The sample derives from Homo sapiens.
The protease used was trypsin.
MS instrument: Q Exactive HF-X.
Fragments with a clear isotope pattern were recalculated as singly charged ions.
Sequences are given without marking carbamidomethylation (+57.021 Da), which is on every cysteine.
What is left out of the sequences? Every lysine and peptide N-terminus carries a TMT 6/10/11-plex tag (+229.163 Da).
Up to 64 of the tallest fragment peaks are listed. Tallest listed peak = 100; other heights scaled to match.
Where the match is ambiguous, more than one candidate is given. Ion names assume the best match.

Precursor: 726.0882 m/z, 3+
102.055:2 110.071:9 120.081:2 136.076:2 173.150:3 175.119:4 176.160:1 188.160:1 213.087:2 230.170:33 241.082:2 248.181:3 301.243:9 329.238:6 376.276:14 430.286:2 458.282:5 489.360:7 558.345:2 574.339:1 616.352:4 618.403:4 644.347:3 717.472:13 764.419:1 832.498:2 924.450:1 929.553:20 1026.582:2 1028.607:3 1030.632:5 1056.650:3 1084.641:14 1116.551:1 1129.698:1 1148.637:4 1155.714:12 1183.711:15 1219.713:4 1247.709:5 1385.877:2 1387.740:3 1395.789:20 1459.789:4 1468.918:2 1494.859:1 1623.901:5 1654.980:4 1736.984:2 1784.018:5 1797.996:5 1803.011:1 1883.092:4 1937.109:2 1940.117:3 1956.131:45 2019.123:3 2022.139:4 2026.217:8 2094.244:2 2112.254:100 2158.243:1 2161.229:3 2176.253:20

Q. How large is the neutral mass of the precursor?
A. In daltons, 2175.243, from (m/z − 1.00728) × 3.

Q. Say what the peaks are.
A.
mz,ion
102.055,immonium E
230.170,tag ion
301.243,a1
329.238,b1
376.276,y1
430.286,a2
458.282,b2
489.360,y2
616.352,a4
618.403,y3
644.347,b4
717.472,y4
832.498,y5
929.553,y6
1084.641,b6-CH4SO
1148.637,b6
1183.711,b7-CH4SO
1219.713,a7
1247.709,b7
1385.877,y8
1395.789,b9-CH4SO
1459.789,b9
1468.918,y9-CH4SO
1494.859,b10-CH4SO
1623.901,b11-CH4SO
1654.980,y11-CH4SO
1736.984,b12-CH4SO
1784.018,y12-CH4SO
2176.253,prec

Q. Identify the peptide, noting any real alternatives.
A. VEGEM(ox)KVPDVEIK - 0.99

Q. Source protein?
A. Neuroblast differentiation-associated protein AHNAK (AHNAK, Q09666), residues 1220 to 1232.